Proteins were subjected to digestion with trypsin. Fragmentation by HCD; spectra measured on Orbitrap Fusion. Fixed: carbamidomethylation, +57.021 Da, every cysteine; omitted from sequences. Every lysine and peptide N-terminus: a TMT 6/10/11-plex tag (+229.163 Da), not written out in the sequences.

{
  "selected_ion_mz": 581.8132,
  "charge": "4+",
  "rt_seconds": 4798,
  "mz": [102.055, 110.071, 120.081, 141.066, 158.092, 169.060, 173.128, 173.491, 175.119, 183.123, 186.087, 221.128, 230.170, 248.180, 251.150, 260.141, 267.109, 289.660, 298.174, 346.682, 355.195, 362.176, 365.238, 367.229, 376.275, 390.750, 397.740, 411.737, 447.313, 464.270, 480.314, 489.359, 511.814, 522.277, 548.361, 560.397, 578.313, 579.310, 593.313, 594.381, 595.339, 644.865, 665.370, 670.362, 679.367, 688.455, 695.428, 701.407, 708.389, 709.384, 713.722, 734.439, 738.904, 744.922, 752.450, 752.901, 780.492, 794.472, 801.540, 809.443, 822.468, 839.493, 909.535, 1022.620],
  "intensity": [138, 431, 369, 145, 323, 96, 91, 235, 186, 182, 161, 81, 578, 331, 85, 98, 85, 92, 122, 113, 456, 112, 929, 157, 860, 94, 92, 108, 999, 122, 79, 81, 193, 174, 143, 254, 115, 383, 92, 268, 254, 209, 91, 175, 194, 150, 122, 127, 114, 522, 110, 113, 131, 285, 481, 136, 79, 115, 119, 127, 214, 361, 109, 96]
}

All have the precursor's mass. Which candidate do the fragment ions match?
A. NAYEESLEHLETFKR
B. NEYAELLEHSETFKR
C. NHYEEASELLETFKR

Answer: A (NAYEESLEHLETFKR). The number of matched b and y ions is 11 for A, 6 for B and 6 for C.

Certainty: 0.99
Peak annotations:
102.055: imm(E)
110.071: imm(H)
120.081: imm(F)
158.092: y1-NH3
175.119: y1
230.170: whole tag
390.750: y4²⁺
511.814: y6²⁺
578.313: b3
644.865: y8²⁺
701.407: y9²⁺
744.922: y10²⁺
780.492: y4
809.443: y11²⁺
909.535: y5
1022.620: y6